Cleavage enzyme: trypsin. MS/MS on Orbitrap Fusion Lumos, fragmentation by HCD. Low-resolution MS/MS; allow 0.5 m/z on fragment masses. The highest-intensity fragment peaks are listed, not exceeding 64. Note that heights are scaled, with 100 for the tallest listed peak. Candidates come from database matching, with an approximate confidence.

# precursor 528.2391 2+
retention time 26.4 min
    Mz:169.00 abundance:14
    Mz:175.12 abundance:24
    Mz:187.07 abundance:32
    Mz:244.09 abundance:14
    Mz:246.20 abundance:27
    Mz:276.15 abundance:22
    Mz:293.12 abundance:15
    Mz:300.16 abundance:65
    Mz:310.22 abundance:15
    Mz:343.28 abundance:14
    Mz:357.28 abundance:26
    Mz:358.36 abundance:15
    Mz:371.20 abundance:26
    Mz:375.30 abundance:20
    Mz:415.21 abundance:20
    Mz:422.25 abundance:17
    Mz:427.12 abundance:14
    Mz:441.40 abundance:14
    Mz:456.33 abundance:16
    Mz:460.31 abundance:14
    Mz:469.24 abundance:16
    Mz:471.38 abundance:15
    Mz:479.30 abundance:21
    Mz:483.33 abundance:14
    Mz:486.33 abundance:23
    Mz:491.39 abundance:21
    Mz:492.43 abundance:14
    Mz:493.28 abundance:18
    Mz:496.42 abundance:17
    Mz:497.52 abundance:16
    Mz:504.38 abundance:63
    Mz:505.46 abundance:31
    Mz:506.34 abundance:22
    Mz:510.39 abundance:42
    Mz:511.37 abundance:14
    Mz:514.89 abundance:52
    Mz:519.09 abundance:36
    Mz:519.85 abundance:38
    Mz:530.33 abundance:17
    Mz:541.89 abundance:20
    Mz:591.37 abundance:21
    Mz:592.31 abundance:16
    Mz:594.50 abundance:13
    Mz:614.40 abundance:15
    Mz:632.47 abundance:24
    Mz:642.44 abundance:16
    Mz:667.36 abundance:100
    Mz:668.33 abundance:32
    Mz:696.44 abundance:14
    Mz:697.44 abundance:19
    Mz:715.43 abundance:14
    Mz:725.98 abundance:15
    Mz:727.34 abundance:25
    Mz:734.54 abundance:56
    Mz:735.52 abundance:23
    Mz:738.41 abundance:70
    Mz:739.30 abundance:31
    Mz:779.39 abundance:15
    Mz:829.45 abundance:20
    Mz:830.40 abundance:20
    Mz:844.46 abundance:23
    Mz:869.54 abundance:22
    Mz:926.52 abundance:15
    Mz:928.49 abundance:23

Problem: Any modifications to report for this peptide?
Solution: The answer is no.

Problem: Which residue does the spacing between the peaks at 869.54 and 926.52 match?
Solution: Peak-to-peak difference 56.98; matches glycine (G), residue mass 57.02.

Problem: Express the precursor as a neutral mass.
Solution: Neutral mass = 2 × (m/z − 1.00728) = 1054.464 Da.

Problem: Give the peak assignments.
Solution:
- 246.20: y2 +VK
- 375.30: y3 +E
- 504.38: y4 +E
- 667.36: y5 +Y
- 738.41: y6 +A
- 869.54: y7 +M
- 926.52: y8 +G
- 187.07: b2 +EG
- 357.28: y3-H2O
- 486.33: y4-H2O
- 169.00: b2-H2O
- 300.16: b3-H2O
- 371.20: b4-H2O
- 519.09: precursor-H2O 2+
- 668.33: y5 M+1
- 739.30: y6 M+1

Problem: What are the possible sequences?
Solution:
#1 EGMAYEEVK (prob. 99%)

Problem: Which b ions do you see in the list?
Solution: b2.

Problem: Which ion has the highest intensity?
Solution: What appears at m/z 667.36 is y5, namely the last 5 residues (YEEVK), charge 1+.

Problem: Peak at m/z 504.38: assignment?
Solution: The peak at m/z 504.38 is y4: the last 4 residues (EEVK), charge 1+.

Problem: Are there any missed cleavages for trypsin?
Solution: Count: 0.